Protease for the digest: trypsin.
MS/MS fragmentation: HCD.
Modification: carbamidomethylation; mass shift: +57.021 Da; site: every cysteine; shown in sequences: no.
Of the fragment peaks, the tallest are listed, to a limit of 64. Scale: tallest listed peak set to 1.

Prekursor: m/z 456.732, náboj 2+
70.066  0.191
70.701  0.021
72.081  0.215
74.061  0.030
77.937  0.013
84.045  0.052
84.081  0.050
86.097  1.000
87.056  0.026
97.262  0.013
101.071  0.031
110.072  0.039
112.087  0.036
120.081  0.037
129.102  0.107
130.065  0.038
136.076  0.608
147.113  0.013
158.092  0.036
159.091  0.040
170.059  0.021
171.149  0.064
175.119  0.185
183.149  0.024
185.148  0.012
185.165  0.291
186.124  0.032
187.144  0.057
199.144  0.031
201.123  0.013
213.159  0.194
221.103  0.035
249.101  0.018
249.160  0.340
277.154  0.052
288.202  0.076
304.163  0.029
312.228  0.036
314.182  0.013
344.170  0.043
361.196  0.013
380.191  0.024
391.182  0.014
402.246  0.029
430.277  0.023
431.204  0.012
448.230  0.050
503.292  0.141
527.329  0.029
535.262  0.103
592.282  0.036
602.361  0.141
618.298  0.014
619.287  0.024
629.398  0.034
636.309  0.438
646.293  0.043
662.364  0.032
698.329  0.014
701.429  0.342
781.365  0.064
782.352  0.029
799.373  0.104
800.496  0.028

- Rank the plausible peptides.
  LYTSSWR
ID confidence: confident

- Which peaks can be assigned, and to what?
  74.061 is T immonium; 86.097 is L/I immonium; 112.087 is R-NH3 immonium; 136.076 is Y immonium; 158.092 is y(1)-NH3; 159.091 is W immonium; 175.119 is y(1); 249.160 is a(2); 277.154 is b(2); 344.170 is y(2)-NH3; 361.196 is y(2); 391.182 is y(6)-H2O++; 431.204 is y(3)-NH3; 448.230 is y(3); 535.262 is y(4); 618.298 is y(5)-H2O; 619.287 is y(5)-NH3; 636.309 is y(5); 781.365 is y(6)-H2O; 782.352 is y(6)-NH3; 799.373 is y(6)

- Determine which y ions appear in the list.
  y1, y2, y3, y4, y5 and y6.

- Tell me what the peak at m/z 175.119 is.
  m/z 175.119 is due to y(1), that is, the last residue (R), charge 1+.

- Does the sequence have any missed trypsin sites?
  The peptide contains none.